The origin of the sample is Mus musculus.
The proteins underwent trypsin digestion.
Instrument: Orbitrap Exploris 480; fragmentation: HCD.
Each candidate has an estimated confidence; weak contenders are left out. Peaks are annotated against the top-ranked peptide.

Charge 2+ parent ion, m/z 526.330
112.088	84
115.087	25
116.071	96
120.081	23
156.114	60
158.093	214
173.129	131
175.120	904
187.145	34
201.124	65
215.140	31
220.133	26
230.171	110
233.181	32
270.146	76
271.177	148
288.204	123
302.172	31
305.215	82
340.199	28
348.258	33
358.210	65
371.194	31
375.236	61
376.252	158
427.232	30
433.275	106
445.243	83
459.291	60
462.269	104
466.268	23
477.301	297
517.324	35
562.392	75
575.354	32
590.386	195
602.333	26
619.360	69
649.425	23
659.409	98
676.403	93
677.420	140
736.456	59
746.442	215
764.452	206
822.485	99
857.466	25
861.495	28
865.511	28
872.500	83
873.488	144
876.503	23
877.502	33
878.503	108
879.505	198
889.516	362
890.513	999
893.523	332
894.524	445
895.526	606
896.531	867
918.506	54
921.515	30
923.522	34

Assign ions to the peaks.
{"y_1": 175.120, "y_2": 288.204, "y_3": 375.236, "y_4": 462.269, "y_5": 575.354, "y_6": 676.403, "b_1": 376.252, "b_2": 477.301, "b_3": 590.386, "b_4": 677.420, "b_5": 764.452, "y_1-NH3": 158.093, "y_2-NH3": 271.177, "y_3-NH3": 358.210, "y_4-NH3": 445.243, "b_2-H2O": 459.291, "b_4-H2O": 659.409, "b_5-H2O": 746.442, "a_1": 348.258, "a_3": 562.392, "a_4": 649.425, "a_5": 736.456, "parent-H2O(2+)": 517.324, "TLS internal": 302.172, "immonium R-NH3": 112.088, "whole tag": 305.215}

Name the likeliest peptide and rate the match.
[TMTpro]-ATLSSIR
Confidence: 99%

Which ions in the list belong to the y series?
y1, y2, y3, y4, y5 and y6.

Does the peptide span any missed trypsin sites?
No missed cleavages.

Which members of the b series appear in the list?
b1, b2, b3, b4 and b5.